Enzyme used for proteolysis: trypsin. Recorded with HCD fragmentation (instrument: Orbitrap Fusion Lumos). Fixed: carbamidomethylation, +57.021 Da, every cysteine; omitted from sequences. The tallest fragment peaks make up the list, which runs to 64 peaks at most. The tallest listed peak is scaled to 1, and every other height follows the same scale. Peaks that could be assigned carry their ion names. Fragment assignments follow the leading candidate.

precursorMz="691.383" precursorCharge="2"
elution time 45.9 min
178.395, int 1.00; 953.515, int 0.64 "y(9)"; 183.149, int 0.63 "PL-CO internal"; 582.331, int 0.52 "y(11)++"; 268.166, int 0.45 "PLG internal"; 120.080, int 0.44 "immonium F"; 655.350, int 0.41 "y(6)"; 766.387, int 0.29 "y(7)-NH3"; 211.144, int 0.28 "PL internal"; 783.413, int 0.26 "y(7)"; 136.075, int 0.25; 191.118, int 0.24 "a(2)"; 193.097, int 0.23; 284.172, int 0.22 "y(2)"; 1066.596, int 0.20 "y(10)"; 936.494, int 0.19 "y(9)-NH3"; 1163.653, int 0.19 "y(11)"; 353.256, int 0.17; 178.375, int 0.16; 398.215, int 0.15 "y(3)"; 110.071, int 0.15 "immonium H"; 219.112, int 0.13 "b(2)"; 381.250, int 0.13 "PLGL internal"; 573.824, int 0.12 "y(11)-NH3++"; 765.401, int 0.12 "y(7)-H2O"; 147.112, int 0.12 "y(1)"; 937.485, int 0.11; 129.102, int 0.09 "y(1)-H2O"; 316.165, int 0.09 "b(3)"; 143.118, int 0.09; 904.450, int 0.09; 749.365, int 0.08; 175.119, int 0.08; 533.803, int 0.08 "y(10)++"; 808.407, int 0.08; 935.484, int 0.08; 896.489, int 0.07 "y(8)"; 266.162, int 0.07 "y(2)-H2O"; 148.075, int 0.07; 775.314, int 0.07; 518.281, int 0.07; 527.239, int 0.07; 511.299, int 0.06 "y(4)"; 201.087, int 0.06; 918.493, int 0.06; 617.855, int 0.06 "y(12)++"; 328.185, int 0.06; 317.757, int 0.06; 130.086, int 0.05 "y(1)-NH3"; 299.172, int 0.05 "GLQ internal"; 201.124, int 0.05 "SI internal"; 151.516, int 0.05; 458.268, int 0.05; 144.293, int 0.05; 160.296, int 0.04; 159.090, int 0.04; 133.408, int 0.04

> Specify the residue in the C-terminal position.
That is lysine (K).

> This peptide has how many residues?
13 residues long.

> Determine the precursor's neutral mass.
Subtract 1.00728 from the m/z and multiply the result by 2: 1380.751 Da.

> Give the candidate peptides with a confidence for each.
1. FAPLGLQGSINHK	0.99

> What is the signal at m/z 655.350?
The annotation at m/z 655.350 is y(6), which stands for the last 6 residues (GSINHK), charge 1+.